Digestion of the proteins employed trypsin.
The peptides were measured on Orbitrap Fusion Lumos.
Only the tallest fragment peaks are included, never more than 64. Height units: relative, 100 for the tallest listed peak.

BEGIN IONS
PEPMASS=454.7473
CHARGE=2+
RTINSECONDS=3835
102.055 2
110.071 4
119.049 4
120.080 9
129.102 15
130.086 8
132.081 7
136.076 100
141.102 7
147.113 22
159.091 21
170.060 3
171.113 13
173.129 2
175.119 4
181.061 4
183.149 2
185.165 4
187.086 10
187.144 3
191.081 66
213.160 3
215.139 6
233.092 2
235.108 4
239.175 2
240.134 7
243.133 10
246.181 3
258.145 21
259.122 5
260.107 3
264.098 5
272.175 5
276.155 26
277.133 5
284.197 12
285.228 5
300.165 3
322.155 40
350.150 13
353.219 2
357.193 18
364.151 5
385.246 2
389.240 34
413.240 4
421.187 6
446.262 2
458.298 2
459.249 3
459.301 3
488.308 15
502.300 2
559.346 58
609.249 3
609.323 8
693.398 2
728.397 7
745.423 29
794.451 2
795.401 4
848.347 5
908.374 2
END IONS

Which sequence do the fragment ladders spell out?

For precursor m/z 454.7473 and charge 2+: neutral mass 907.480 Da.

Starting from water plus a proton (19.018), the y series reads from the C-terminus:
y1 147.113: +128.095 = K
y2 276.155: +129.042 = E
y3 389.240: +113.085 = L/I
y4 488.308: +99.068 = V
y5 559.346: +71.038 = A
y6 745.423: +186.077 = W
Last y ion to whole peptide (MH+): 163.06 = Y

Series: b; read from: N-terminus; start: a proton (1.007):
b2 350.150: +349.143 = tentatively W + Y, order unknown
b3 421.187: +71.037 = A

The matched sequence, YWAVIEK, has a theoretical mass of 907.480 Da. The mass differences alone cannot distinguish L from I.

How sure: very high, 99%
Annotated peaks: 147.11 y1 +K, 276.16 y2 +E, 389.24 y3 +I, 488.31 y4 +V, 559.35 y5 +A, 745.42 y6 +W, 350.15 b2 +YW, 421.19 b3 +A, 129.10 y1-H2O, 130.09 y1-NH3, 258.15 y2-H2O, 728.40 y6-NH3, 322.16 a2, 171.11 int. AV, 185.17 int. VI-CO, 213.16 int. VI, 215.14 int. IE-CO, 243.13 int. IE, 284.20 int. AVI, 357.19 int. WAV, 413.24 int. AVIE, 102.06 E immonium, 136.08 Y immonium, 159.09 W immonium